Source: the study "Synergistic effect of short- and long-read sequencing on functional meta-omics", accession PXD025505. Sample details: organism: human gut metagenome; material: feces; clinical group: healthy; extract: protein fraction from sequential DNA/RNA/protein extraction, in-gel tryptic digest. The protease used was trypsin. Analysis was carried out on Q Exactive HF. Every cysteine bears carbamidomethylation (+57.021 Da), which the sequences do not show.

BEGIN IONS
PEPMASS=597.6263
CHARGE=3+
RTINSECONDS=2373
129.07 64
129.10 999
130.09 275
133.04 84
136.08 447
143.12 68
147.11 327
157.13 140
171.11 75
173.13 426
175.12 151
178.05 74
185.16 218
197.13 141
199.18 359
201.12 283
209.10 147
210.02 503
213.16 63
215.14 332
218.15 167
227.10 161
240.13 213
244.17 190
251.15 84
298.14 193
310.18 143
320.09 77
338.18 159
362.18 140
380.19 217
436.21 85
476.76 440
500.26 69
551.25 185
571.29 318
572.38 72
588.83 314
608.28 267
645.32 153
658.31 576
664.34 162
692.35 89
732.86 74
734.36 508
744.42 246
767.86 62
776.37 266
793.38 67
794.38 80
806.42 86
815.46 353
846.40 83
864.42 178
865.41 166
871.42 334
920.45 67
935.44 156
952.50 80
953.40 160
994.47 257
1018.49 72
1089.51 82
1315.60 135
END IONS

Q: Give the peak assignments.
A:
| m/z | ion |
|---|---|
| 136.08 | imm. Y |
| 175.12 | y1 |
| 240.13 | b2-H2O |
| 298.14 | int PEA |
| 436.21 | y7²⁺ |
| 500.26 | y4 |
| 571.29 | y5 |
| 658.31 | y11²⁺ |
| 734.36 | y6 |
| 871.42 | y7 |
| 920.45 | b8 |
| 1018.49 | y8 |
| 1089.51 | y9 |
| 1315.60 | y11 |

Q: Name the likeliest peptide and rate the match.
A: {"KEAFPEAFHYANNPR": "secure"}

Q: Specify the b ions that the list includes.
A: b8.

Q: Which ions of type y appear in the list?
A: y1, y4, y5, y6, y7, y8, y9 and y11.